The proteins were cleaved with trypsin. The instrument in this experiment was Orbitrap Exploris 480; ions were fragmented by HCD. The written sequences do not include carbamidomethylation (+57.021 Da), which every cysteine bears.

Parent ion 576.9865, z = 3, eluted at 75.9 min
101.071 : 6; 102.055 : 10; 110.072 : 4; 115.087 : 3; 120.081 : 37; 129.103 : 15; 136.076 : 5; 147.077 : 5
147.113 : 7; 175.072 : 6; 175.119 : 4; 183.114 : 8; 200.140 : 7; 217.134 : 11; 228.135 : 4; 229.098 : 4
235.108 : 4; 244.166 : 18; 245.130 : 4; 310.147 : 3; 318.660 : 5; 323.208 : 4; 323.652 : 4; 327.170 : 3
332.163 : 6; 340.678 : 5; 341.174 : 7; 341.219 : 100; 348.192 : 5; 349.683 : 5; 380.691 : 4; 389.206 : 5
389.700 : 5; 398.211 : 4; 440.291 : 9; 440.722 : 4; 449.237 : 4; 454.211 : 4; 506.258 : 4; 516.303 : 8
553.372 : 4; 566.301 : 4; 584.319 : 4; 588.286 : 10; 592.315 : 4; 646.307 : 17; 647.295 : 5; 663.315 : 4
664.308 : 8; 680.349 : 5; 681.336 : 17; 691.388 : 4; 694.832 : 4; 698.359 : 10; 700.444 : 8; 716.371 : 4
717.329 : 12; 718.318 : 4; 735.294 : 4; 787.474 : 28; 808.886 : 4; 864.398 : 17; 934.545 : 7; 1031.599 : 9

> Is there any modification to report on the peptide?
None to report.

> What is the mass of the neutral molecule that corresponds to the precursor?
In daltons, 1727.938, from (m/z − 1.00728) × 3.

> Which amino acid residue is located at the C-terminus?
K (lysine).

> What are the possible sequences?
QVKNNNPFSFLVPPK
ID confidence: 99%

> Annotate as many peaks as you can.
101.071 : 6 a1; 102.055 : 10 unknown; 110.072 : 4 unknown; 115.087 : 3 unknown; 120.081 : 37 immonium F; 129.103 : 15 y1-18; 136.076 : 5 unknown; 147.077 : 5 unknown
147.113 : 7 y1; 175.072 : 6 unknown; 175.119 : 4 unknown; 183.114 : 8 unknown; 200.140 : 7 a2; 217.134 : 11 PF-28 internal; 228.135 : 4 b2; 229.098 : 4 unknown
235.108 : 4 FS internal; 244.166 : 18 y2; 245.130 : 4 PF internal; 310.147 : 3 unknown; 318.660 : 5 unknown; 323.208 : 4 y3-18; 323.652 : 4 unknown; 327.170 : 3 unknown
332.163 : 6 PFS internal; 340.678 : 5 b6-18^2+; 341.174 : 7 b6-17^2+; 341.219 : 100 y3; 348.192 : 5 SFL internal; 349.683 : 5 b6^2+; 380.691 : 4 unknown; 389.206 : 5 b7-18^2+
389.700 : 5 b7-17^2+; 398.211 : 4 b7^2+; 440.291 : 9 y4; 440.722 : 4 unknown; 449.237 : 4 unknown; 454.211 : 4 unknown; 506.258 : 4 b9-18^2+; 516.303 : 8 y9^2+
553.372 : 4 y5; 566.301 : 4 b5-18; 584.319 : 4 b5; 588.286 : 10 unknown; 592.315 : 4 PFSFL internal; 646.307 : 17 unknown; 647.295 : 5 unknown; 663.315 : 4 unknown
664.308 : 8 unknown; 680.349 : 5 b6-18; 681.336 : 17 b6-17; 691.388 : 4 PFSFLV internal; 694.832 : 4 unknown; 698.359 : 10 b6; 700.444 : 8 y6; 716.371 : 4 unknown
717.329 : 12 unknown; 718.318 : 4 unknown; 735.294 : 4 unknown; 787.474 : 28 y7; 808.886 : 4 unknown; 864.398 : 17 unknown; 934.545 : 7 y8; 1031.599 : 9 y9

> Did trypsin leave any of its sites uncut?
1, C-terminal to K3.

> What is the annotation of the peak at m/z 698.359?
m/z 698.359, ion b6, the first 6 residues (QVKNNN), charge 1+.

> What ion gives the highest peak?
What appears at m/z 341.219 is y3, namely the last 3 residues (PPK), charge 1+.